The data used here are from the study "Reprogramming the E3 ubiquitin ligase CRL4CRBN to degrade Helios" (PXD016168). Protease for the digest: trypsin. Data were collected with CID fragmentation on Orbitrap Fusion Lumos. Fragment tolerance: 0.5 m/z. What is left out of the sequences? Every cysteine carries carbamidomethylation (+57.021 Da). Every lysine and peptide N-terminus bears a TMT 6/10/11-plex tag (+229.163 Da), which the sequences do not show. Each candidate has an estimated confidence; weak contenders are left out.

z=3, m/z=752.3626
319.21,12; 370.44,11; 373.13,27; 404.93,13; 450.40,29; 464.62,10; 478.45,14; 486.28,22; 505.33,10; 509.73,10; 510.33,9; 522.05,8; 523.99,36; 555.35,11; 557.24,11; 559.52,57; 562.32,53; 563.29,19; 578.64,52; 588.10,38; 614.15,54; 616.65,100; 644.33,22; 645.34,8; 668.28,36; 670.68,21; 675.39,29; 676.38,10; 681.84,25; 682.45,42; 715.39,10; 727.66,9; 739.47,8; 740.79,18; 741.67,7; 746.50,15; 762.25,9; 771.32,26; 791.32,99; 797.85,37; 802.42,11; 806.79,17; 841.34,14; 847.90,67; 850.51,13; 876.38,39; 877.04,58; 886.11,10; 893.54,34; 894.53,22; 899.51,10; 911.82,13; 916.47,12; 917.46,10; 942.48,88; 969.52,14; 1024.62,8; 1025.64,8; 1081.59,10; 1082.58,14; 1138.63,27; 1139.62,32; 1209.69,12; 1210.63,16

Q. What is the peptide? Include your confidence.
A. {"MGHLACFAGGMFALGADGSR": 0.99}

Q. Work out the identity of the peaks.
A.
ion	m/z
y3	319.21
b5 2+	370.44
b6 2+	450.40
y5	505.33
b7 2+	523.99
b3	555.35
b8 2+	559.52
y6	562.32
y6 isotope	563.29
b9 2+	588.10
b10 2+	616.65
b4	668.28
y7	675.39
y7 isotope	676.38
b11 2+	681.84
b5	739.47
b13 2+	791.32
b14 2+	847.90
b15 2+	876.38
y9	893.54
y9 isotope	894.53
b6	899.51
b16 2+	911.82
y10	1024.62
y11	1081.59
y12	1138.63
y13	1209.69

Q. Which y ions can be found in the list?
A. y3, y5, y6, y7, y9, y10, y11, y12 and y13.

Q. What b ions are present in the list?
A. b3, b4, b5, b6, b7, b8, b9, b10, b11, b13, b14, b15 and b16.

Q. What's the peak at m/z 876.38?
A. The ion at m/z 876.38 is b15 2+, corresponding to the first 15 residues (MGHLACFAGGMFALG), charge 2+.

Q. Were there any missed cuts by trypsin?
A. Missed cleavages: none.